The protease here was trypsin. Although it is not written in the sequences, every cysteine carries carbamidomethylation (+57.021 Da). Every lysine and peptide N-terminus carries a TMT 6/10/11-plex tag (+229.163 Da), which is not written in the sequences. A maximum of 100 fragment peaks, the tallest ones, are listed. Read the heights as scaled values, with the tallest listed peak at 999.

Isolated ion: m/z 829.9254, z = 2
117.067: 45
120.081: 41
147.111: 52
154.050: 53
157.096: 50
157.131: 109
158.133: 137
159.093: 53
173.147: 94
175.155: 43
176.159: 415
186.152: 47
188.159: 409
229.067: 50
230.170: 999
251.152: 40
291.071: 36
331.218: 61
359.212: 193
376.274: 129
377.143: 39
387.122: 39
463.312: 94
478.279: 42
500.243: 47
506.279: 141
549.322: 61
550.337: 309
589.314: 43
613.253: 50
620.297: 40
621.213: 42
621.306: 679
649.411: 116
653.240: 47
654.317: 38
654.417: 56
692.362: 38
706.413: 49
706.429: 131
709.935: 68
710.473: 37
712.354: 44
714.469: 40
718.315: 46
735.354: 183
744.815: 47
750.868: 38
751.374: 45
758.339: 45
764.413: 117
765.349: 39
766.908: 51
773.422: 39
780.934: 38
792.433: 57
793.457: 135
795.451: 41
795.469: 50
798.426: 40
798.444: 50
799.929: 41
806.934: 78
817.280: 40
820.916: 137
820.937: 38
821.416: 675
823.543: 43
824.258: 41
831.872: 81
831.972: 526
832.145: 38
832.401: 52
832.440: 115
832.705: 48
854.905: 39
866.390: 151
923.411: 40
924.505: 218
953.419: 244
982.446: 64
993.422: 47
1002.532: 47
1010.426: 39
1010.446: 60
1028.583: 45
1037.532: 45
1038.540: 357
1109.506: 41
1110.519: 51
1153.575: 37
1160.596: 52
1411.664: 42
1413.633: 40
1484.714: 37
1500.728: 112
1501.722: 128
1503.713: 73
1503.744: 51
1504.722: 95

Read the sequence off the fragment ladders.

The 2+ precursor at m/z 829.9254 corresponds to a neutral mass of 1657.836 Da.

The y series is read from the C-terminus and starts from water plus a proton (19.018):
y1 376.274: +357.256 = K(+229.16)
y2 463.312: +87.038 = S
y3 550.337: +87.025 = S
y4 649.411: +99.074 = V
y5 706.429: +57.018 = G
y6 793.457: +87.028 = S
y7 924.505: +131.048 = M
y8 1038.540: +114.035 = N
y9 1153.575: +115.035 = D
Step from the final y ion to the whole peptide (MH+): 505.27 = perhaps E + F, after taking off the terminal +229.16 (order unknown)

Here is the b series, read from the N-terminus and starting from a proton (1.007):
b1 359.212: +358.205 = E with the terminal +229.16
b2 506.279: +147.067 = F
b3 621.306: +115.027 = D
b4 735.354: +114.048 = N
b5 866.390: +131.036 = M
b6 953.419: +87.029 = S
b7 1010.446: +57.027 = G
b8 1109.506: +99.060 = V
What remains between the final b ion and the whole peptide (MH+, less water)? 531.33 = a stretch of undetermined residues

Peptide match EFDNMSGVSSK; calc. mass 1657.839 Da.

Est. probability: 0.99
Peak identities: cleaved tag = 230.170; b3 = 621.306; p-17^2 = 821.416; y8 = 1038.540; y3 = 550.337; b6 = 953.419; y7 = 924.505; b1 = 359.212; b4 = 735.354; b5 = 866.390; b2 = 506.279; p-18^2 = 820.916; y6 = 793.457; y5 = 706.429; y1 = 376.274; y4 = 649.411; y2 = 463.312; a7 = 982.446; a1 = 331.218; b7 = 1010.446; b8 iso1 = 1110.519; int GV = 157.096; b7-17 = 993.422; b4-17 = 718.315; a2 = 478.279; immonium F = 120.081; b8 = 1109.506; int FDN = 377.143; y9 = 1153.575